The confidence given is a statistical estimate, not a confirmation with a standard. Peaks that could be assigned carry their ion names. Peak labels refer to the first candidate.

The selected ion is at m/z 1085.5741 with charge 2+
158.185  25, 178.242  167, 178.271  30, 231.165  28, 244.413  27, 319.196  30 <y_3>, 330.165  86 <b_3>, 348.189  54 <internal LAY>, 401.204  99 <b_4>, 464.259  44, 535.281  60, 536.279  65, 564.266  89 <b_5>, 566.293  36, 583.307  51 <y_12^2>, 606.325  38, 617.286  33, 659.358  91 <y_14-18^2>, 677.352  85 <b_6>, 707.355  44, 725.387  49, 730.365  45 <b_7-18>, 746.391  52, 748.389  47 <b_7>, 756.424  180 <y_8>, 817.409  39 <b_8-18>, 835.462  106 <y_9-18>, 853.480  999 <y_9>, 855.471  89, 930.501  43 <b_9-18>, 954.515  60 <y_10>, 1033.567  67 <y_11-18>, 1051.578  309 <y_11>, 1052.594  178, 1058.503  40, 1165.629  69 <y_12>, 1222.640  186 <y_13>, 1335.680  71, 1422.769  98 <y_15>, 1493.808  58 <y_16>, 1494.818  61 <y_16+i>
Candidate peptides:
* TDLAYLASLGNPTPPPTAAATK (prob. 99%)
Mass error: +0.9 ppm | Explained intensity: 73% | Precursor neutral mass: 2169.134 Da | Residues the ladder does not order: T1-L3, S8-L9, P15-A19, A20-K22

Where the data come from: organism=Pyropia haitanensis. The sample: material: thalli; treatment: desiccation to 5% relative water content. The protein sample was treated with trypsin for digestion. The instrument in this experiment was Orbitrap Fusion Lumos; ions were fragmented by HCD.